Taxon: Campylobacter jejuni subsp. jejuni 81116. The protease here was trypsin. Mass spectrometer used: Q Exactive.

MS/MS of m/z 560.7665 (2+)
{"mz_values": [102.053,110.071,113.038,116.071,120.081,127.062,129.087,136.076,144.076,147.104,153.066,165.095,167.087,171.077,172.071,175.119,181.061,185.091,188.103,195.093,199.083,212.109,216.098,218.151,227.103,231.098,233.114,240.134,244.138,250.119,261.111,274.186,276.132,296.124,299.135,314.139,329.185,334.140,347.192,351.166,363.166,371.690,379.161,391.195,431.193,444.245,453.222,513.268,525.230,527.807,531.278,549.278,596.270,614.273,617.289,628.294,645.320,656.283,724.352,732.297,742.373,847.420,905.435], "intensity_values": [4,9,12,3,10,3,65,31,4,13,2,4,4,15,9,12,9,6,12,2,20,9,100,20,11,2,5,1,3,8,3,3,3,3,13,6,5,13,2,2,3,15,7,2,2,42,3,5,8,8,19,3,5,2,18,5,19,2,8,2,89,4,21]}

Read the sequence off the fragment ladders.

Given a precursor m/z of 560.7665 and a charge of 2+, the neutral mass equals 1119.518 Da.

Reading the y ions from the C-terminus, with water plus a proton (19.018) as the start:
y2 218.151: +199.133 = tentatively A + K, order unknown
y3 347.192: +129.041 = E
y4 444.245: +97.053 = P
y5 531.278: +87.033 = S
y6 645.320: +114.042 = N
y7 742.373: +97.053 = P
y8 905.435: +163.062 = Y
Delta (MH+ - last y): 215.09 = tentatively N + T, or Q + S, order unknown

From a start of one proton (1.007), the b ions read from the N-terminal end:
b2 216.098: +215.091 = tentatively N + T, or Q + S, order unknown
b3 379.161: +163.063 = Y

Sequence with mass gaps: {215.091}YPNSPE{199.133}.

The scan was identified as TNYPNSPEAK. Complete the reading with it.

- TN: calculated 215.091, observed 215.091
- AK: calculated 199.132, observed 199.133
Whole peptide: calculated 1119.520 Da, measured 1119.518.

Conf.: confident
Annotation: 216.098 b2 | 742.373 y7 | 444.245 y4 | 136.076 Y immonium | 905.435 y8 | 218.151 y2 | 531.278 y5 | 645.320 y6 | 371.690 y7++ | 299.135 int PNS | 188.103 a2 | 227.103 int PE | 525.230 int PNSPE | 379.161 b3 | 185.091 int SP | 513.268 y5-H2O | 596.270 int PNSPEA | 329.185 y3-H2O | 628.294 y6-NH3 | 453.222 y8++ | 347.192 y3 | 351.166 a3